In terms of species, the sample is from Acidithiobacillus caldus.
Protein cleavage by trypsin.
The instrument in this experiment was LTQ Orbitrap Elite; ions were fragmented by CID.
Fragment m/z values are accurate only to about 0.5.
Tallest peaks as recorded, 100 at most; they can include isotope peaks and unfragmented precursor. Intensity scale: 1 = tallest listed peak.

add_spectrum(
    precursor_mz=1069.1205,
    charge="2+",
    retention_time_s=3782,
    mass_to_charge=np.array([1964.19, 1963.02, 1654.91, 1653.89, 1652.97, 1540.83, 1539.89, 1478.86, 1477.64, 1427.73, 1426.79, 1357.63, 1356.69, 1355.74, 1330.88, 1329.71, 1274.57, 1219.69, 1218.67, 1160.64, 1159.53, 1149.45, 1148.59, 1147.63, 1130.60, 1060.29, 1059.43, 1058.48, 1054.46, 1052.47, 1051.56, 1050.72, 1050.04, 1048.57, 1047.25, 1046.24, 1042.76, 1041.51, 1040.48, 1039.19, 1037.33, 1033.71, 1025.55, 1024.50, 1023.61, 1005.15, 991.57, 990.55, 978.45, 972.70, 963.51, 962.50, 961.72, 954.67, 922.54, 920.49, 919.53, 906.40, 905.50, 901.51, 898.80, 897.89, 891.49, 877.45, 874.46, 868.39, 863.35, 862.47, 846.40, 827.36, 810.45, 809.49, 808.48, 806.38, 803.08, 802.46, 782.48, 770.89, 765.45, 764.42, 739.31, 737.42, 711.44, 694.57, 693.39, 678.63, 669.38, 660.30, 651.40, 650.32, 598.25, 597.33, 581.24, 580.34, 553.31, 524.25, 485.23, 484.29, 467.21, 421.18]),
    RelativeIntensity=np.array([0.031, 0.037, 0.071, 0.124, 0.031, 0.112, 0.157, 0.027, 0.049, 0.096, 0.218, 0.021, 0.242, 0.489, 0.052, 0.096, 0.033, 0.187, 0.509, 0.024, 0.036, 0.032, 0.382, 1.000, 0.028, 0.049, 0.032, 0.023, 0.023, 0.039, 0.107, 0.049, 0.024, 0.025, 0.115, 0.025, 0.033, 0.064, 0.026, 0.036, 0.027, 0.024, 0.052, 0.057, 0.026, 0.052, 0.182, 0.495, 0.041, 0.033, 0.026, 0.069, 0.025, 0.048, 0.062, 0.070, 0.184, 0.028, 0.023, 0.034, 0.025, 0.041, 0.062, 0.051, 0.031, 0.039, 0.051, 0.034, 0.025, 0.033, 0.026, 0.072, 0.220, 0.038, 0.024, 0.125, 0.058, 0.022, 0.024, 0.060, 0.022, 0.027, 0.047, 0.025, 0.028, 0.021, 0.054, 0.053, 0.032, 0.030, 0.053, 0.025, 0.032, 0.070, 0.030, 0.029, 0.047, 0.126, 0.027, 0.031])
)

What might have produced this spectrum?
#1 TQLAAILAHAPQNPNIPVLR (99%)

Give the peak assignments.
484.29 -> y4 | 597.33 -> y5 | 808.48 -> y7 | 922.54 -> y8 | 1050.72 -> y9 | 1147.63 -> y10 | 1218.67 -> y11 | 1355.74 -> y12 | 1539.89 -> y14 | 1652.97 -> y15 | 862.47 -> y16++ | 954.67 -> y18++ | 485.23 -> b5 | 598.25 -> b6 | 782.48 -> b8 | 919.53 -> b9 | 990.55 -> b10 | 1329.71 -> b13 | 1540.83 -> b15 | 1653.89 -> b16 | 1963.02 -> b19 | 905.50 -> y8-NH3 | 1130.60 -> y10-NH3 | 764.42 -> b8-H2O | 901.51 -> b9-H2O | 891.49 -> a9 | 1426.79 -> y13 or b14 | 809.49 -> y7 isotope | 920.49 -> b9 isotope | 991.57 -> b10 isotope | 1148.59 -> y10 isotope | 1219.69 -> y11 isotope | 1330.88 -> b13 isotope | 1356.69 -> y12 isotope | 1654.91 -> b16 isotope | 1964.19 -> b19 isotope

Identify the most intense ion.
m/z 1147.63 is y10: the last 10 residues (PQNPNIPVLR), charge 1+.